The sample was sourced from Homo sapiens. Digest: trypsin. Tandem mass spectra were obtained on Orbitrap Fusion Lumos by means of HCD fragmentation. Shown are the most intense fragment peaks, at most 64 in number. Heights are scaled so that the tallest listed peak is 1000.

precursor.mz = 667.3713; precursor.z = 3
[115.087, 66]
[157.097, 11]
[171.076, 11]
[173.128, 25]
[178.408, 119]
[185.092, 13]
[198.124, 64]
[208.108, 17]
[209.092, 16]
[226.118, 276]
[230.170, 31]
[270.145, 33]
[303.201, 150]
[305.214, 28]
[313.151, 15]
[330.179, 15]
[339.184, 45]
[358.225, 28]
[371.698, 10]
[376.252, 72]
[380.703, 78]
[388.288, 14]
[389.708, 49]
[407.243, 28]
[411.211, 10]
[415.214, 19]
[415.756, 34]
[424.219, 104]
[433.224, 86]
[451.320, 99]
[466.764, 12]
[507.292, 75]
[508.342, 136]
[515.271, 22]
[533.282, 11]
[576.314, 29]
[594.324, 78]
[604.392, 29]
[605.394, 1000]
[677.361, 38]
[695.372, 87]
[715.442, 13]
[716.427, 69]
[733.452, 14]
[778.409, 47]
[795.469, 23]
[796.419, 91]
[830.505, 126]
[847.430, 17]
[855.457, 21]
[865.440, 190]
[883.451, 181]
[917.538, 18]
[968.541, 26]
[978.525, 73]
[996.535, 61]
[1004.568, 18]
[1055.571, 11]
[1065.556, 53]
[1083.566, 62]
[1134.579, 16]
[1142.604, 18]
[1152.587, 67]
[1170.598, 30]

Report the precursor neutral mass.
1999.092 Da, obtained as 3 × (m/z − 1.00728).

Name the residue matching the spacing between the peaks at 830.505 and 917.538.
Gap of 87.033 observed, consistent with residue mass 87.032 for serine (S).

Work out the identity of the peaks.
451.32: y1
508.34: y2
605.39: y3
303.20: y3(2+)
733.45: y4
830.51: y5
415.76: y5(2+)
917.54: y6
1004.57: y7
376.25: b1
507.29: b2
594.32: b3
695.37: b4
796.42: b5
883.45: b6
996.54: b7
1083.57: b8
1170.60: b9
715.44: y4-18
716.43: y4-17
407.24: y5-17(2+)
576.31: b3-18
677.36: b4-18
778.41: b5-18
865.44: b6-18
978.53: b7-18
1065.56: b8-18
1152.59: b9-18
855.46: a6
968.54: a7
1055.57: a8
1142.60: a9
157.10: int. SP-28
185.09: int. SP
198.12: int. PQ-28
226.12: int. PQ
313.15: int. SPQ
305.21: tag ion

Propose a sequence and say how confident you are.
1) [TMTpro]-AMSTTSISSPQPGK[TMTpro], probability 0.99

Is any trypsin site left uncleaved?
The peptide contains none.